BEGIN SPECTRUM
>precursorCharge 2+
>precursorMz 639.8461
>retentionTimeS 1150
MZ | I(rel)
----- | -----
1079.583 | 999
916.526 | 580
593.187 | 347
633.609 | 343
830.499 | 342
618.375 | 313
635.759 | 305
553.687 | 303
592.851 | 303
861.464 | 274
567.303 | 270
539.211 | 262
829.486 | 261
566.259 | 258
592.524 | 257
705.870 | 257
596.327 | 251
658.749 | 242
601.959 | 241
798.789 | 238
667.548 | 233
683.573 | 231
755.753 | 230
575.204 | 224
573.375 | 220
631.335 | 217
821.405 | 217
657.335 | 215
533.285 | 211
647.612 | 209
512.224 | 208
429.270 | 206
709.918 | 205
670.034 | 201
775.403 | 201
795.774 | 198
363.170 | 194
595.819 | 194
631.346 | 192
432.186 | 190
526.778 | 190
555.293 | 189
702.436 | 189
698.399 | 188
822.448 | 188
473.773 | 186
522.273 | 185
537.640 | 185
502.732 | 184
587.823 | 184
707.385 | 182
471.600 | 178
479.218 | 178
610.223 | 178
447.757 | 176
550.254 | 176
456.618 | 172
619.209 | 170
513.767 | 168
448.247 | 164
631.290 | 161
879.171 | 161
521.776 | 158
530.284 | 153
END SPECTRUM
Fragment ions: {"y5": 573.375, "y8 +GAQ": 829.486, "y9 +S": 916.526, "y10 +Y": 1079.583, "b3 +AQY": 363.170, "y11-NH3 2+": 595.819, "b4-H2O": 432.186, "b10-H2O 2+": 521.776, "b10-NH3 2+": 522.273, "prec-NH3 2+": 631.335}
Potential peptides:
1. AQYSGAQVRVLS (0.90)
Chemical formula: C55H91N17O18
Theoretical neutral mass: 1277.6728 Da
Precursor mass error: +3.8 ppm
Matched intensity: 21%
From protein: Elongation factor 1-gamma (Eef1g, Q9D8N0)
Species: Mus musculus
Order not shown by the fragments: A1-Q2, G5-Q7, V8-S12

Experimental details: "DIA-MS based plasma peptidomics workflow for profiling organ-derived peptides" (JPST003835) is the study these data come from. The sample material stems from Mus musculus. Sample conditions: material: liver; extract: endogenous peptide extract. Peptides analyzed as is, no protease digest. Acquisition was done on timsTOF HT.